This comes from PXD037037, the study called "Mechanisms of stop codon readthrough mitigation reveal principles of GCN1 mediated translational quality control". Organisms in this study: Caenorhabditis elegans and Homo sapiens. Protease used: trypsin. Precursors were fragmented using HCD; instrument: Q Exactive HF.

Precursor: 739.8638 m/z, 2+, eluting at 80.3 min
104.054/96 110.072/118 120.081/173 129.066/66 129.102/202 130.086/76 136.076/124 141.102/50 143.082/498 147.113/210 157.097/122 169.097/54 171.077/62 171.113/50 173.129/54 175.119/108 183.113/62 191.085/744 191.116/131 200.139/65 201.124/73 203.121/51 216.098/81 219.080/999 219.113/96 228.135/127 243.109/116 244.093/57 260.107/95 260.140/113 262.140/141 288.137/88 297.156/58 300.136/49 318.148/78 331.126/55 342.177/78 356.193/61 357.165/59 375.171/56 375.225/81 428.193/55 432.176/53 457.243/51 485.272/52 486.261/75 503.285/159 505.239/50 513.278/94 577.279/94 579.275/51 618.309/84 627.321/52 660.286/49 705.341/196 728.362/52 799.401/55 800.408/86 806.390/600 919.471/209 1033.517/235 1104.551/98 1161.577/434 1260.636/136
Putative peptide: SMVGANITSDQLDK (confident)
PTMs: none
Elemental formula: C60H103N17O24S
Mass error: +3.2 ppm
Explained intensity: 69%
Observed mass: 1477.713 Da
What each peak is: 219.08: b2 | 191.09: a2 | 806.39: y7 | 1161.58: y11 | 1033.52: y9 | 147.11: y1 | 919.47: y8 | 129.10: y1-18 | 705.34: y6 | 503.29: y4 | 262.14: y2 | 1260.64: y12 | 228.14: NI internal | 157.10: VG internal | 243.11: GAN internal | 1104.55: y10 | 104.05: imm M | 288.14: MVG internal | 618.31: y5 | 216.10: DQ-28 internal | 375.23: y3 | 342.18: VGAN internal | 318.15: b3 | 130.09: y1-17 | 486.26: y4-17 | 129.07: GA internal | 200.14: NI-28 internal | 356.19: GANI internal | 244.09: DQ internal | 375.17: b4 | 428.19: b5-18 | 331.13: SDQ internal | 432.18: TSDQ internal | 485.27: y4-18 | 300.14: b3-18